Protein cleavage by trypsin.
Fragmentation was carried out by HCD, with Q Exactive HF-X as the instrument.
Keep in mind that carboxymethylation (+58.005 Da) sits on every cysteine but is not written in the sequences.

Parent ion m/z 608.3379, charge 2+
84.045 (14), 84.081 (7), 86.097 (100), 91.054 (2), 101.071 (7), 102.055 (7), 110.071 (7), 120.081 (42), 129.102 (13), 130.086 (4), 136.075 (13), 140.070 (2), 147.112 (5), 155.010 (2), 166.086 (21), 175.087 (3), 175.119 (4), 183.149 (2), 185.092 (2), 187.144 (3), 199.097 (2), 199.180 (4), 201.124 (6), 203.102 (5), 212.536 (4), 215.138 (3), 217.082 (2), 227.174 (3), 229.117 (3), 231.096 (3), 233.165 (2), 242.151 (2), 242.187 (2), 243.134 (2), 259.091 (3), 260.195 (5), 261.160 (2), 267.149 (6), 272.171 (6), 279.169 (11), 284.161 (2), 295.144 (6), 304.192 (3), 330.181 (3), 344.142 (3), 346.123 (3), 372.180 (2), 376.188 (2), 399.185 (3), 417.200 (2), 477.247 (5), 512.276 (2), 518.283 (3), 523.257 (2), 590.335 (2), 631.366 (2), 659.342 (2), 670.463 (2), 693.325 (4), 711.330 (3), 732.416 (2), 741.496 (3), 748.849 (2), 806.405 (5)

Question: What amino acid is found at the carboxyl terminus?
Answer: Phenylalanine, written F.

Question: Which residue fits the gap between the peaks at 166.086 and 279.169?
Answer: Spacing 113.083 -> leucine or isoleucine (L/I), residue mass 113.084.

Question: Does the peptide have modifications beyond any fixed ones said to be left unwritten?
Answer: The answer is no.

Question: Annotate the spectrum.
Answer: {"166.086": "y1 +F", "279.169": "y2 +L", "295.144": "b2 +FF", "523.257": "b4 +ID", "711.330": "b6 +TS", "261.160": "y2-H2O", "693.325": "b6-H2O", "806.405": "b7-H2O", "267.149": "a2", "199.180": "internal-II-CO", "201.124": "internal-SI", "217.082": "internal-DT", "227.174": "internal-II", "229.117": "internal-ID", "376.188": "internal-FID", "417.200": "internal-IDTS", "86.097": "immonium L/I", "120.081": "immonium F"}

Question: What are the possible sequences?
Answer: FFIDTSIILF
Est. probability: 99%

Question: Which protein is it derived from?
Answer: Guanine nucleotide-binding protein G(o) subunit alpha (Gnao1, P18872, Mus musculus), residues 259 to 268; it is shared, with other genes numbering 1.

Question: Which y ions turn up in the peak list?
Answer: y1 and y2.